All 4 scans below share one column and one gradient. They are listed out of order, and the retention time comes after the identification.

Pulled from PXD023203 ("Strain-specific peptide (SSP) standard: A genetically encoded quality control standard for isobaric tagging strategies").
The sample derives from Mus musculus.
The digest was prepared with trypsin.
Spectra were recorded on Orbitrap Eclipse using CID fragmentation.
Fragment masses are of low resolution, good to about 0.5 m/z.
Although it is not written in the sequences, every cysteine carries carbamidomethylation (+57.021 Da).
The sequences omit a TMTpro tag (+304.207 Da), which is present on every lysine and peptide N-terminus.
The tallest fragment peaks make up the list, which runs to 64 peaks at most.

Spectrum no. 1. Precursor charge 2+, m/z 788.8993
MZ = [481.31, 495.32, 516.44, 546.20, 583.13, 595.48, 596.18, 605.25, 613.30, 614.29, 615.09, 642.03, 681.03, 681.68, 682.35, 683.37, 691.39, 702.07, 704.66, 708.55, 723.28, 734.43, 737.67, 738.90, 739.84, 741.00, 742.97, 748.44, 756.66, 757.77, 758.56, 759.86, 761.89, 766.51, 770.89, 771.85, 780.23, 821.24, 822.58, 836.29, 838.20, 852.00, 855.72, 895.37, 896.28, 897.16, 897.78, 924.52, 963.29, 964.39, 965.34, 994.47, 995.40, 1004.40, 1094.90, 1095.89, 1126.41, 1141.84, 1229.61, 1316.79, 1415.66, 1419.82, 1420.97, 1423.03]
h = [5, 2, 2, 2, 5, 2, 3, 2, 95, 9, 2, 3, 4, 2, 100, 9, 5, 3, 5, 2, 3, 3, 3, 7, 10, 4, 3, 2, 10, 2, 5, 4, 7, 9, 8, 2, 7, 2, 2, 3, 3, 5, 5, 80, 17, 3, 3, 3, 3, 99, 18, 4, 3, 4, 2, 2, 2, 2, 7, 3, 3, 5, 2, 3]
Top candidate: DYVPGQPPASQN
Reliability: almost certain
Labelled peaks: 583.13 [b2]; 596.18 [y6-17]; 613.30 [y6]; 614.29 [y6 iso1]; 682.35 [b3]; 683.37 [b3 iso1]; 723.28 [y7-18]; 836.29 [b5]; 895.37 [y9]; 896.28 [y9 iso1]; 964.39 [b6]; 965.34 [b6 iso1]; 994.47 [y10]; 1229.61 [b9]
RT (min): 36.4

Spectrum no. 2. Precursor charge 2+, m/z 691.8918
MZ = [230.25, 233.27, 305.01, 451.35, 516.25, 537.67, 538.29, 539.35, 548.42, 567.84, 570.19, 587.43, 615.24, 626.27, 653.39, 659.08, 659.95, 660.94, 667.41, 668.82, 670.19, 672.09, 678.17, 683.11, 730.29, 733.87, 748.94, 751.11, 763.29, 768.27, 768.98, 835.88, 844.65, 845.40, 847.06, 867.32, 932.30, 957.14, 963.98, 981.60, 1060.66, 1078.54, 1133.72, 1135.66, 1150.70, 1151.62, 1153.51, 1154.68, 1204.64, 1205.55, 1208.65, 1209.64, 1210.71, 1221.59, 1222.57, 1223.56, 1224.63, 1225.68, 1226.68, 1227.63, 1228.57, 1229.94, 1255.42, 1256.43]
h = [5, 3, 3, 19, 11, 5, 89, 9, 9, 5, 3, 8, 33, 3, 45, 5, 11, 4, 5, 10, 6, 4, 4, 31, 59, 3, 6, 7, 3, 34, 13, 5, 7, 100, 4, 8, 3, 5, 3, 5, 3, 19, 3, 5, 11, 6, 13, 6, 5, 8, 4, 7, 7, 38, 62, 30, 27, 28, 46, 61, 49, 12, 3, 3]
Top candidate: PNVDDSK
Reliability: almost certain
Labelled peaks: 451.35 [y1]; 516.25 [b2]; 538.29 [y2]; 539.35 [y2 iso1]; 587.43 [a3]; 615.24 [b3]; 653.39 [y3]; 683.11 [parent-18^2]; 730.29 [b4]; 768.27 [y4]; 845.40 [b5]; 867.32 [y5]; 932.30 [b6]; 981.60 [y6]
RT (min): 21.4

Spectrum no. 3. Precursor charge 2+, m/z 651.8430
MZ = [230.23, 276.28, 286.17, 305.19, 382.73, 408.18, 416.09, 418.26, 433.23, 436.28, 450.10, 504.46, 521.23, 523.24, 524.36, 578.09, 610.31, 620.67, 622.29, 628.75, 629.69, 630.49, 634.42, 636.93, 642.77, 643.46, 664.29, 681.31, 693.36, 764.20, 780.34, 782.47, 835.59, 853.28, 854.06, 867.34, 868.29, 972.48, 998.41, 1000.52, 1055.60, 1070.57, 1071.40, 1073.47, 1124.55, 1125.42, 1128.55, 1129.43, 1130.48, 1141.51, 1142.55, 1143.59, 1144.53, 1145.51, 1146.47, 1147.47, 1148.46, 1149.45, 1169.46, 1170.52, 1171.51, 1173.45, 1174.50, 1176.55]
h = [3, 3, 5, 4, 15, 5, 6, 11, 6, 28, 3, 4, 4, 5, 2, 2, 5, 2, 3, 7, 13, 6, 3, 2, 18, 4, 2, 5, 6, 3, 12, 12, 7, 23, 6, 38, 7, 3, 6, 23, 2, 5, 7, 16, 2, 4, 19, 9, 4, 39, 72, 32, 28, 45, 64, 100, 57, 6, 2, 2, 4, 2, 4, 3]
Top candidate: MSSATAFQR
Reliability: almost certain
Labelled peaks: 286.17 [y2-17]; 408.18 [a1]; 433.23 [y3-17]; 436.28 [b1]; 450.10 [y3]; 521.23 [y4]; 523.24 [b2]; 610.31 [b3]; 622.29 [y5]; 642.77 [parent-18^2]; 681.31 [b4]; 693.36 [y6]; 780.34 [y7]; 782.47 [b5]; 853.28 [b6]; 867.34 [y8]; 868.29 [y8 iso1]; 972.48 [a7]; 1000.52 [b7]; 1128.55 [b8]; 1129.43 [b8 iso1]
RT (min): 31.2

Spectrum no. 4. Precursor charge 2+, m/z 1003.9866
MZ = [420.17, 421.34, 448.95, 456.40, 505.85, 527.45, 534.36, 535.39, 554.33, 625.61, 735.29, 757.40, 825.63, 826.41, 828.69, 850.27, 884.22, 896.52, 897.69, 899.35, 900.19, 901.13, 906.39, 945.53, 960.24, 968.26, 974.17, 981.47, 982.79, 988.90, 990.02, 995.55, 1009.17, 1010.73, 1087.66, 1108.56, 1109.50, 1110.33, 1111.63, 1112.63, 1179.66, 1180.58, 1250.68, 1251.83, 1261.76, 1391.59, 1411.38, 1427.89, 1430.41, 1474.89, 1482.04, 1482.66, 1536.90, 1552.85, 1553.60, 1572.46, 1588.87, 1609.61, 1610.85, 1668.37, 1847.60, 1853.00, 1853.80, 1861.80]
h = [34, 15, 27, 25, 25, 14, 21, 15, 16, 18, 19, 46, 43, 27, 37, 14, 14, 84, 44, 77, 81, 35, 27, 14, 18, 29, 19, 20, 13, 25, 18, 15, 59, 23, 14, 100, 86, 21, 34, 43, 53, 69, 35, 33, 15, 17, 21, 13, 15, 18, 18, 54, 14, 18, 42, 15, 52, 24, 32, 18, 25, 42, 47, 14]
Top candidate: DGGQYALVAACAAGGQGH
Reliability: almost certain
Labelled peaks: 420.17 [b1]; 534.36 [b3]; 757.40 [y8]; 825.63 [b5]; 828.69 [y9]; 896.52 [b6]; 897.69 [b6 iso1]; 899.35 [y10]; 981.47 [a7 or y11-17]; 1108.56 [b8]; 1109.50 [b8 iso1]; 1111.63 [y12]; 1179.66 [b9]; 1250.68 [b10]; 1251.83 [b10 iso1]; 1552.85 [b13]; 1609.61 [b14]
RT (min): 54.8